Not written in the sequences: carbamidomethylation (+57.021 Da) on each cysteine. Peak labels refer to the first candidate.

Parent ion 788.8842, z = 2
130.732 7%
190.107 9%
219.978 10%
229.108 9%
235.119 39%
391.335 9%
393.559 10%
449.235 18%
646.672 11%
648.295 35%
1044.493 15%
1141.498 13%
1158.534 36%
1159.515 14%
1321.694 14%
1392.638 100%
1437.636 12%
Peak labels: 449.235: y5 | 1044.493: y10 | 1158.534: y11 +N | 648.295: y12^2 +H | 1392.638: y13 +P | 1141.498: y11-NH3 | 235.119: int. PH
Sequence: LAPHNSAWNHGSGTK (90%)
Mods: none | Chemical formula: C68H101N23O21 | Theoretical neutral mass: 1575.7542 Da | Precursor error: -0.2 ppm | Bonds covered: 5 of 14 | Protein's organism: Trichoplusia ni | Measured neutral mass: 1575.754 Da

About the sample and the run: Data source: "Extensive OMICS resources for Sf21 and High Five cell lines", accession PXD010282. Species listed for the study: Spodoptera frugiperda and Trichoplusia ni. Recorded for this sample: strain: High Five; material: cells; extract: tryptic peptides, high pH reversed-phase prefractionated; method: MaxQuant Andromeda peak list, HCD FTMS. The protease here was trypsin. The software merged each recognised isotope cluster into one peak at charge 1.